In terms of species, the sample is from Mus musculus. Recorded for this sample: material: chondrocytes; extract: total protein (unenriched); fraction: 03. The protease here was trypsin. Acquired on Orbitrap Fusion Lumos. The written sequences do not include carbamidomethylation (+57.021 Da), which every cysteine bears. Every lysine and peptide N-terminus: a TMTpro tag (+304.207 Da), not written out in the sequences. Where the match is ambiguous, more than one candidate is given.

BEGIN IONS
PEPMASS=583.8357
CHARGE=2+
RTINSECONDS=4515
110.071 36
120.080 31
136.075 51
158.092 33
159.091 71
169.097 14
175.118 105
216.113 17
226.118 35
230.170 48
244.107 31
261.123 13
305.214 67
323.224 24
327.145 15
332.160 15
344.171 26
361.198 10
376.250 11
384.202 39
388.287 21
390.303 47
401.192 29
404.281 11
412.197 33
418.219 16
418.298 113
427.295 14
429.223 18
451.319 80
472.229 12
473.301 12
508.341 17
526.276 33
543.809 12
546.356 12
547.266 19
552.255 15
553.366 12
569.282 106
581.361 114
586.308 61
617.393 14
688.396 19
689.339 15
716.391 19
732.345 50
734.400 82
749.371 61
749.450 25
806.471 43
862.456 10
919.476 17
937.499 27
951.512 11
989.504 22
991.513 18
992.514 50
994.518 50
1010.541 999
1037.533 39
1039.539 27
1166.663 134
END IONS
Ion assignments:
- y1, 175.118
- y2, 361.198
- y3, 418.219
- y5, 586.308
- y6, 749.371
- b1, 418.298
- b2, 581.361
- b4, 749.450
- b5, 806.471
- y1-NH3, 158.092
- y2-NH3, 344.171
- y3-NH3, 401.192
- y4-NH3, 472.229
- y5-NH3, 569.282
- y6-NH3, 732.345
- a1, 390.303
- a2, 553.366
- prec, 1166.663
- int PAG, 226.118
- int YPA, 332.160
- int PAGW, 412.197
- imm Y, 136.075
- imm W, 159.091
- tag ion, 305.214
Sequences that fit:
1. IYPAGWR - near certain
Modified residues: only the fixed ones
Molecular formula: C50[13C]7H84N12[15N]2O12
Mass error: -0.0 ppm
Source protein: 1-phosphatidylinositol 4,5-bisphosphate phosphodiesterase delta-1 (Plcd1, Q8R3B1)
Taxon: Mus musculus
Order not fixed by the main ion series: P3-A4